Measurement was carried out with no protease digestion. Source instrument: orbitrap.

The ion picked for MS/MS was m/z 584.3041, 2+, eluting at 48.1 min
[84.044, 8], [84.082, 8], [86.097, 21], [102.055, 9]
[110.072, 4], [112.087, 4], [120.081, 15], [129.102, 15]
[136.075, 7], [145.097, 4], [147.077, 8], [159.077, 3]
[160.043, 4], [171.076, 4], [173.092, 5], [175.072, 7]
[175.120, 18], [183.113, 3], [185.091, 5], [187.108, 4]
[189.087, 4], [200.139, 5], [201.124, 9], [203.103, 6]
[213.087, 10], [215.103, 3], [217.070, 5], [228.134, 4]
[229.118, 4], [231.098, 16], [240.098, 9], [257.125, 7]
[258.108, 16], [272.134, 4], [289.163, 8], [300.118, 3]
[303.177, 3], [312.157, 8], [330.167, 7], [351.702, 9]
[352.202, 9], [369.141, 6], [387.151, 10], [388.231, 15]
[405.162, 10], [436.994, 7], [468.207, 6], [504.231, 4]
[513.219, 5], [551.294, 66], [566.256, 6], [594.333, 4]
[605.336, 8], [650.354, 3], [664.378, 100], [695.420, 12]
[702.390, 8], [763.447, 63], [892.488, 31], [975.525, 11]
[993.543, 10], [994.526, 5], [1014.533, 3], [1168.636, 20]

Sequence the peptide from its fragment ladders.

The precursor at m/z 584.3041, charge 2+, has a neutral mass of 1166.594 Da.

y series, reading in from the C-terminus, initial value water plus a proton (19.018):
y1 175.120: +156.102 = R
y2 289.163: +114.043 = N
y3 388.231: +99.068 = V
y4 551.294: +163.063 = Y
y5 664.378: +113.084 = L/I
y6 763.447: +99.069 = V
y7 892.488: +129.041 = E
y8 993.543: +101.055 = T
Mass difference, last y ion to MH+: 174.06 = a gap (could be A + C, or S + S, in either order)

b ions, from the N-terminus, starting at a proton (1.007):
b2 175.072: +174.065 = a gap (could be A + C, or S + S, in either order)
b4 405.162: +230.090 = a gap (could be E + T, or M + V, in either order)
b5 504.231: +99.069 = V

So far the sequence reads <174.065>TEVLYVNR, with masses in place of the unread parts. I and L are not distinguished.

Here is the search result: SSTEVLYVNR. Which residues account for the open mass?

174.065: SS, 174.064 by calculation
The whole peptide comes to 1166.593 Da, against 1166.594 measured.

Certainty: confident
Matched peaks: 175.120 y1 | 289.163 y2 | 388.231 y3 | 551.294 y4 | 664.378 y5 | 763.447 y6 | 892.488 y7 | 993.543 y8 | 175.072 b2 | 405.162 b4 | 504.231 b5 | 272.134 y2-NH3 | 975.525 y8-H2O | 258.108 b3-H2O | 387.151 b4-H2O | 147.077 a2 | 171.076 internal ST-H2O | 189.087 internal ST | 201.124 internal EV-CO | 203.103 internal TE-CO | 213.087 internal TE-H2O | 229.118 internal EV | 231.098 internal TE | 312.157 internal TEV-H2O | 330.167 internal TEV | 84.044 E-H2O immonium | 86.097 L/I immonium | 102.055 E immonium | 112.087 R-NH3 immonium | 136.075 Y immonium